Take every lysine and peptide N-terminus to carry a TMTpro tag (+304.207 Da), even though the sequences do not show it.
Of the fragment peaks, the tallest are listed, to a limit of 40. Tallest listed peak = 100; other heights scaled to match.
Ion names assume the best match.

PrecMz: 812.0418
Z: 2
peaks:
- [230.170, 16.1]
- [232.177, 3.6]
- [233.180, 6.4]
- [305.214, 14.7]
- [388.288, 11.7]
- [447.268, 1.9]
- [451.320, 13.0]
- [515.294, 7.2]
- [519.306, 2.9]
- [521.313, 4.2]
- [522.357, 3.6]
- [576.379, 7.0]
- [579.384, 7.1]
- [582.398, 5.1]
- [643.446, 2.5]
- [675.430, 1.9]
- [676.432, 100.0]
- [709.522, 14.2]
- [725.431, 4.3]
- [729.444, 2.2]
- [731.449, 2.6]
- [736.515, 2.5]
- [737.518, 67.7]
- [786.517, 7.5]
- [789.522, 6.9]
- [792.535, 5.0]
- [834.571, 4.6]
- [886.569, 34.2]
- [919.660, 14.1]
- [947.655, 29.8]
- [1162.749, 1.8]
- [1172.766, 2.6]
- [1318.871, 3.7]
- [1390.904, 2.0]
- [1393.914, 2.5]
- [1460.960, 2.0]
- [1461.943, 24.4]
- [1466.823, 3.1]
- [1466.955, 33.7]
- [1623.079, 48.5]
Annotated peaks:
  676.432 y4+
  737.518 b1+
  1623.079 parent+
  886.569 y6+
  947.655 b3+
  305.214 intact tag
  709.522 a1+
  919.660 a3+
  451.320 y1+
  579.384 y3+
  789.522 y5+
  834.571 b2+
  522.357 y2+
  1172.766 b6+
Proposed peptide: KPIPGAK
P(correct): 99%
Modifications: only the fixed ones
Chemical formula: C57[13C]21H134N12[15N]6O17
Theoretical neutral mass: 1622.0701 Da
Mass error: -0.6 ppm
Explained intensity: 68%
Backbone bonds with an ion: 6 of 6
Protein's organism: Homo sapiens
Neutral mass: 1622.069 Da
Order taken from the database: none

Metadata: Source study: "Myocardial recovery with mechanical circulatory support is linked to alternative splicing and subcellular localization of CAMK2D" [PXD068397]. organism=Homo sapiens. The protease here was trypsin. MS used: Q Exactive HF-X. The peak lists were processed by MaxQuant, which moves fragments of known charge to their 1+ m/z.